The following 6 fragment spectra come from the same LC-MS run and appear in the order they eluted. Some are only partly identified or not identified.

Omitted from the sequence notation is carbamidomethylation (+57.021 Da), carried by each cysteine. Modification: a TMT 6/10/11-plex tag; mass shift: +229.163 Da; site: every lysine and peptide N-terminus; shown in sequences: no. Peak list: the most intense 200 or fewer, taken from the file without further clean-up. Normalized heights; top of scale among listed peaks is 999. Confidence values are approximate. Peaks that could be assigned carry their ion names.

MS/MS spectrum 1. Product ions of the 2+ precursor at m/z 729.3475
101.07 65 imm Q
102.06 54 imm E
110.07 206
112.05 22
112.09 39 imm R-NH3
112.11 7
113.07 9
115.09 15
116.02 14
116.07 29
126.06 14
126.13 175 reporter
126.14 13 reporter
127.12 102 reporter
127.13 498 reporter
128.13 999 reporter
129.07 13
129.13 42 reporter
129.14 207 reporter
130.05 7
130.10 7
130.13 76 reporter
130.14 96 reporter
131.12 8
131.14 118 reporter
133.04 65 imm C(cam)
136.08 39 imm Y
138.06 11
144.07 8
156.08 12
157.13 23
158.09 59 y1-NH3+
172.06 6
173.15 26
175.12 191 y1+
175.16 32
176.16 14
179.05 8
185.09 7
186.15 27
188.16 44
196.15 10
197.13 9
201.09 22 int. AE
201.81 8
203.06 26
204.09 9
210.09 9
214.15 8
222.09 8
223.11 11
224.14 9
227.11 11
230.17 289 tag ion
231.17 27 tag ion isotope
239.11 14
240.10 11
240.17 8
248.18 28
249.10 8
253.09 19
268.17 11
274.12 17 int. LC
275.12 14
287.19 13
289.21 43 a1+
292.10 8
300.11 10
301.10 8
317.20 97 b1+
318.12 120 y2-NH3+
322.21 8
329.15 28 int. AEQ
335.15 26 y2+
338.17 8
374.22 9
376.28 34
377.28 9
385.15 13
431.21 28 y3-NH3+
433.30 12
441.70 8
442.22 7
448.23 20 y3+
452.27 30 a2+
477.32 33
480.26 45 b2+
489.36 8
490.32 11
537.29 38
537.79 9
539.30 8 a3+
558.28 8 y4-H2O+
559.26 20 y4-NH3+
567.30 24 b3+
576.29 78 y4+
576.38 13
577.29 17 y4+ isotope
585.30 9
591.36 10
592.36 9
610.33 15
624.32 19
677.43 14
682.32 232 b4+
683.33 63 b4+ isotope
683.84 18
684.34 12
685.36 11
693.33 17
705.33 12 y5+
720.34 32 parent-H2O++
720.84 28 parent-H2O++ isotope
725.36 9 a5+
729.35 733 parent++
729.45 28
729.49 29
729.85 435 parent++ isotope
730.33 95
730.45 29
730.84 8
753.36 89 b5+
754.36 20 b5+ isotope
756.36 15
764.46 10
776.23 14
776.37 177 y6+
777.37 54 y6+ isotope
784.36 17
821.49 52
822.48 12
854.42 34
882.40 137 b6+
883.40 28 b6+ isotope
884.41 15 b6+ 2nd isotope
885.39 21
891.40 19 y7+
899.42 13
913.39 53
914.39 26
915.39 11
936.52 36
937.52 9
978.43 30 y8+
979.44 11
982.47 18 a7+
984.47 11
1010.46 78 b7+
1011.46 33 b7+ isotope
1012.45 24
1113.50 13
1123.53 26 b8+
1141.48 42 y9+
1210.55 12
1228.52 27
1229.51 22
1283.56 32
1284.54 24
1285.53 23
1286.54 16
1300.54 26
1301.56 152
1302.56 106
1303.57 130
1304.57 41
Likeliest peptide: SYSDAEQLCR
P(correct): 0.99
Could also be: -

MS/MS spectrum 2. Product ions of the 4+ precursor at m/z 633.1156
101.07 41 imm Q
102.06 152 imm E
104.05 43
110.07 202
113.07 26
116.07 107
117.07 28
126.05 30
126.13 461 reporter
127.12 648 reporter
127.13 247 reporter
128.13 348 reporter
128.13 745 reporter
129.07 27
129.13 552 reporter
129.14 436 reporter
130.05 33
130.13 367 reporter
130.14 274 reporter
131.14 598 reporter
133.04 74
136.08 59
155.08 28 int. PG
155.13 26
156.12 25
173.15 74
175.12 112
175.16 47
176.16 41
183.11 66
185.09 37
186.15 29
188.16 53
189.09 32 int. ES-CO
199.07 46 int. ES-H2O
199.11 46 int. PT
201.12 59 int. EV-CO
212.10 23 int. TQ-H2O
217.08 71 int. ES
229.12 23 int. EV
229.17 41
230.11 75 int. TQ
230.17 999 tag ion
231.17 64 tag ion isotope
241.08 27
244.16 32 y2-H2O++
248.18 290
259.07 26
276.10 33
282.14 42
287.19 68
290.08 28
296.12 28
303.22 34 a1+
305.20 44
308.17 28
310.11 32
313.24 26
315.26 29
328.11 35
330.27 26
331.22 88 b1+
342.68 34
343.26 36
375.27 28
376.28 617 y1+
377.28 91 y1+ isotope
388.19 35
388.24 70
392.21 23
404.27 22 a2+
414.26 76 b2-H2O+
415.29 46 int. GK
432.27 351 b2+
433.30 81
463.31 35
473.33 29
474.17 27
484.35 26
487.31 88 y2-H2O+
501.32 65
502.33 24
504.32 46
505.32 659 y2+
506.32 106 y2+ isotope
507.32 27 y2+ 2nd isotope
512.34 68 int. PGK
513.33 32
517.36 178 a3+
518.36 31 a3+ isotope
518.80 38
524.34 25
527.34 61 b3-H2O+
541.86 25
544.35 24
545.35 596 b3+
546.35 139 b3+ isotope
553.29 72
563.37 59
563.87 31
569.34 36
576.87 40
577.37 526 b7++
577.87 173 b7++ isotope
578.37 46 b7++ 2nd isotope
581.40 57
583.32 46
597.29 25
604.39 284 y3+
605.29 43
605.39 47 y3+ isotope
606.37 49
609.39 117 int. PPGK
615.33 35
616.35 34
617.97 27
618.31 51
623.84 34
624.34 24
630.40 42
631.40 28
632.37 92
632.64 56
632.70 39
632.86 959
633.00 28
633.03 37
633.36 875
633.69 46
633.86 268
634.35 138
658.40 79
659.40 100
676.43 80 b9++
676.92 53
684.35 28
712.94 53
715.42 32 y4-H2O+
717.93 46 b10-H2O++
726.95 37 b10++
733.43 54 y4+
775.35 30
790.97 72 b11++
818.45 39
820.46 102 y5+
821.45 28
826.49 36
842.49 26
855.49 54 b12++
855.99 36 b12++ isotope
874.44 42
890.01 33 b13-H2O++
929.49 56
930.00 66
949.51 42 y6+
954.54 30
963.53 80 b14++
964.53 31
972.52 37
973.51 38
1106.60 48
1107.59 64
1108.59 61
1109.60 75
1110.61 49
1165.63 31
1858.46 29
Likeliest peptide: TTIPPGKPTTQESEVEK
P(correct): 0.99
Could also be: -

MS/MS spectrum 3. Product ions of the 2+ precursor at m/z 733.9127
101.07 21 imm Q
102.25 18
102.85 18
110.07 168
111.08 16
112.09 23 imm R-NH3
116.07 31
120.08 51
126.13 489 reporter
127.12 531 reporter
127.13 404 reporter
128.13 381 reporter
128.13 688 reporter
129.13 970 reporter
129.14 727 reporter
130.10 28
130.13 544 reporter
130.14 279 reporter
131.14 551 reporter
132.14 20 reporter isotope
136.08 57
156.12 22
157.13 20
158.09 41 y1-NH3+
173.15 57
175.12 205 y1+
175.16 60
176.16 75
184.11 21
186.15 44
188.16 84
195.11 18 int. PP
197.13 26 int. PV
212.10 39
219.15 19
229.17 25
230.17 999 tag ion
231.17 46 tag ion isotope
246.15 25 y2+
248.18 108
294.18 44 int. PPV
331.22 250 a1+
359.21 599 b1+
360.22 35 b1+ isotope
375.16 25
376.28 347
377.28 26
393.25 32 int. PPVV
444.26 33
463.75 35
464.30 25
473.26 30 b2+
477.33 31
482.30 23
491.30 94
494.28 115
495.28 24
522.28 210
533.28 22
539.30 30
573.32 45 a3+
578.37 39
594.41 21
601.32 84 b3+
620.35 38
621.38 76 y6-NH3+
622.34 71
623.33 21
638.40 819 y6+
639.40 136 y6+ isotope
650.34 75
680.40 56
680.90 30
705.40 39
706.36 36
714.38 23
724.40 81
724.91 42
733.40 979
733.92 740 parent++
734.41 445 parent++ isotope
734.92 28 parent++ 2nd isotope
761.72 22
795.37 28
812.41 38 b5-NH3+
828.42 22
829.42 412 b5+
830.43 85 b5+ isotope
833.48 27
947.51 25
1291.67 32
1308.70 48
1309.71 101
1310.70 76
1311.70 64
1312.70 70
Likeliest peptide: ENQIDPPVVAR
P(correct): 0.99
Could also be: -

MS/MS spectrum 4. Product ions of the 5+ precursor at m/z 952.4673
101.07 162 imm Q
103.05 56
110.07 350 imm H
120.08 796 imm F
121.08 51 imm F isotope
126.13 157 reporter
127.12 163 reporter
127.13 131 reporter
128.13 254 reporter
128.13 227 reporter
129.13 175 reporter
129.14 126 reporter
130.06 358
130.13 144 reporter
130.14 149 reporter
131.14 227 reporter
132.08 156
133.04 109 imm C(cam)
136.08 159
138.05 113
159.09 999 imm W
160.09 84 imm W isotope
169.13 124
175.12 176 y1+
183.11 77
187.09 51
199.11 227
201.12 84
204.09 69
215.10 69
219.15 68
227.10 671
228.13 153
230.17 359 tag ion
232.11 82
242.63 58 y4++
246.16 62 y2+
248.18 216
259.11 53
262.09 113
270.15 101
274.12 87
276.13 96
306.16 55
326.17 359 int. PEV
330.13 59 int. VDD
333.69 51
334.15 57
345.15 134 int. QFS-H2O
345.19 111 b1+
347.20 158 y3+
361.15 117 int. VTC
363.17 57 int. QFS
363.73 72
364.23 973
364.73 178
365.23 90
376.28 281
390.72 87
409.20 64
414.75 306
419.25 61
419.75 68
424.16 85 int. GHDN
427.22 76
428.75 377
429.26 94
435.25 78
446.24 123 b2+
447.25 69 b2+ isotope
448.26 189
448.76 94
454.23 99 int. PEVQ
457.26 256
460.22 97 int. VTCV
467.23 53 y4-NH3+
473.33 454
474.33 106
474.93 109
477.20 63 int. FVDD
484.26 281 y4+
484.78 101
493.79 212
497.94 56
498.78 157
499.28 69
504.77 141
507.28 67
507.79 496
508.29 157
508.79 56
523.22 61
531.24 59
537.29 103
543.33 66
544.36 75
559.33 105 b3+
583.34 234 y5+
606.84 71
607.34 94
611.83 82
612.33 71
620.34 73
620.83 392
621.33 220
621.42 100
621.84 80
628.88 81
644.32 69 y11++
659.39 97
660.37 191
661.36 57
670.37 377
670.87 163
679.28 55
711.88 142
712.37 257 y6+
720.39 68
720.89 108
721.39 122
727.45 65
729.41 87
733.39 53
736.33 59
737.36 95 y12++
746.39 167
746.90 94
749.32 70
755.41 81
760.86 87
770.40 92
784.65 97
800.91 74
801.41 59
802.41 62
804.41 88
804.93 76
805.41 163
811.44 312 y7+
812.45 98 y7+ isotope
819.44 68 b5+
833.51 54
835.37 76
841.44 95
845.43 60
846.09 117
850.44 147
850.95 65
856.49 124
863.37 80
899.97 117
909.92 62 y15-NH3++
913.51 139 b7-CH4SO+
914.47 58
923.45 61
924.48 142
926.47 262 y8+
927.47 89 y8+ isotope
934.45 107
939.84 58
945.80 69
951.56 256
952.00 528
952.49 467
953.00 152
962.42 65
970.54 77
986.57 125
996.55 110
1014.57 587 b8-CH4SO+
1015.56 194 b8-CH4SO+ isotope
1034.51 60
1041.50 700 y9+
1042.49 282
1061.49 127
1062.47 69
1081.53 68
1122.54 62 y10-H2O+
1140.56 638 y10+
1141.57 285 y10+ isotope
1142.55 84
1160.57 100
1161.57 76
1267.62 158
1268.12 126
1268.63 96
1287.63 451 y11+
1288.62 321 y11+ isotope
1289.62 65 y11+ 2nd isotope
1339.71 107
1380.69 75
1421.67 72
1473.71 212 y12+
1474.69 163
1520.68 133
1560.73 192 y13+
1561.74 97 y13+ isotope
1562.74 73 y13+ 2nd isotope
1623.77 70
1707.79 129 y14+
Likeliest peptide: DTLM(ox)ITGTPEVTCVVVNVGHDNPEVQFSWFVDDVEVHTAR
P(correct): 0.90
Could also be: -

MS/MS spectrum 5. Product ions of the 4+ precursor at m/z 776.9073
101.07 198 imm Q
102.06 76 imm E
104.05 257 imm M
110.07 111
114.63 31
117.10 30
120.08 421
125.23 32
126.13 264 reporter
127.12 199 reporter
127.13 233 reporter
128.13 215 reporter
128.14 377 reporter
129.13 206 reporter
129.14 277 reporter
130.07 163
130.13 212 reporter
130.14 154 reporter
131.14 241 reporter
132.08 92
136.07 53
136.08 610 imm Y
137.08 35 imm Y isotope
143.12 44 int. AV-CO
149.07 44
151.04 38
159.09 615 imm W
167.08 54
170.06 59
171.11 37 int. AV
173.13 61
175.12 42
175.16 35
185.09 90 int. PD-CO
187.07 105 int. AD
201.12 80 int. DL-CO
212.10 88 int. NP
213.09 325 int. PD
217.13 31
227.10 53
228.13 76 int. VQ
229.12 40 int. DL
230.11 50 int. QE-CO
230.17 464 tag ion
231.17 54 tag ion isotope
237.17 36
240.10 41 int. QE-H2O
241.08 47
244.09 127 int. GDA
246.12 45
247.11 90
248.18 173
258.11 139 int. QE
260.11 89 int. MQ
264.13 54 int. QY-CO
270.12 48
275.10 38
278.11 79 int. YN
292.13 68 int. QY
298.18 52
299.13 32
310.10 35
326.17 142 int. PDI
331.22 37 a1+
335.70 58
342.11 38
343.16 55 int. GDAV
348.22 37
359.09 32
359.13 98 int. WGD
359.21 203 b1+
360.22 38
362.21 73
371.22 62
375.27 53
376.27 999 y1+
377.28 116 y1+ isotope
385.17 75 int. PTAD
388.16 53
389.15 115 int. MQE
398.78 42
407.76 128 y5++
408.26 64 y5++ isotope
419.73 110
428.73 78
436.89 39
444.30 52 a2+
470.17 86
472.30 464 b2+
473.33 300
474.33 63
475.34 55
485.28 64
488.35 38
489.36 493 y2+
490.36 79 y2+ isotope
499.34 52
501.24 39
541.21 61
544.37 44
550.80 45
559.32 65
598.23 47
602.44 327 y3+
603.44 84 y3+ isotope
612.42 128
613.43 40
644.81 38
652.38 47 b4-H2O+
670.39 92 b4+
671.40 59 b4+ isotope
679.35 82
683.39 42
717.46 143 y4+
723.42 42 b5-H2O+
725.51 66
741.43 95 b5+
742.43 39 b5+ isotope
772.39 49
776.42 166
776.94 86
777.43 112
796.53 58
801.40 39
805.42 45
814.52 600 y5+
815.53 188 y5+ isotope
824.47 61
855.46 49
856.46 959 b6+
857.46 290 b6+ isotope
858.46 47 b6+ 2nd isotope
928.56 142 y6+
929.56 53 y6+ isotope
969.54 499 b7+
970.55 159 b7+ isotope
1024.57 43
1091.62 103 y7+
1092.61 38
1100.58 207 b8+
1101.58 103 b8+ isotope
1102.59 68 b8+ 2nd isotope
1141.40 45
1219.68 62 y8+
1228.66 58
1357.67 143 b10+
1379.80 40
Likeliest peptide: ELPTADLMQEWGDAVQYNPDIIK
P(correct): 0.99
Could also be: -

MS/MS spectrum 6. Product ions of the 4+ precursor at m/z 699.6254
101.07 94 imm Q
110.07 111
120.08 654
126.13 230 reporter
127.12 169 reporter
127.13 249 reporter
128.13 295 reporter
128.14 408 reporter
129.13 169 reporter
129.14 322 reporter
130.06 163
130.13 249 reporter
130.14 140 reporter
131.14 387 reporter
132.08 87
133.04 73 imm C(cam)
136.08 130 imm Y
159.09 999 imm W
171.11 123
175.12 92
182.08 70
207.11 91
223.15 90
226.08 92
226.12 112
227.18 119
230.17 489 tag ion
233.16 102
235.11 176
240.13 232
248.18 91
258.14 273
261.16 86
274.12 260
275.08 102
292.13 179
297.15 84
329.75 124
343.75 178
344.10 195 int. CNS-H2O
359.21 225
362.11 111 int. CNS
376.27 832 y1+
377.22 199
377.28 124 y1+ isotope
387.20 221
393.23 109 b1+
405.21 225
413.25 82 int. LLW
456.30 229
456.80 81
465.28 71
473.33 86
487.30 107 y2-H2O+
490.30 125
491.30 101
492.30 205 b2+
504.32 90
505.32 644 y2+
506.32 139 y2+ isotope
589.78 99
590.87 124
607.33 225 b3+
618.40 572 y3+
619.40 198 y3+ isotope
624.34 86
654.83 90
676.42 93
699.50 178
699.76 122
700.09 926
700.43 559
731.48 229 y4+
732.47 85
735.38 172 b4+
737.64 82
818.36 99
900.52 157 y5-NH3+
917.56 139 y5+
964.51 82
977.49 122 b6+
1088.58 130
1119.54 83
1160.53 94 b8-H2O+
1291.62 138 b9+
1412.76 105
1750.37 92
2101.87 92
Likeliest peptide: YVDQNQNSICNSLLWLIEK
P(correct): 0.50
Could also be: YVDQNQNSICNSLLWLLEK [0.50]
I/L variants: identical fragment masses.

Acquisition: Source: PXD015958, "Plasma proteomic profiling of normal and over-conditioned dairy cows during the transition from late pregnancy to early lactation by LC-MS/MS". Source organism: Bos taurus. The study asks how the plasma proteome of dairy cows changes during the transition from late pregnancy to early lactation, and whether it differs between over-conditioned (high body condition score) and normal cows. Plasma from 5 cows per group at days -49, +7 and +21 relative to calving was measured by TMT 10plex quantitative proteomics, with a pooled internal standard in each plex. Sample conditions: strain: Holstein; material: blood plasma. For digestion, trypsin was used. Mass spectrometer used: Q Exactive Plus.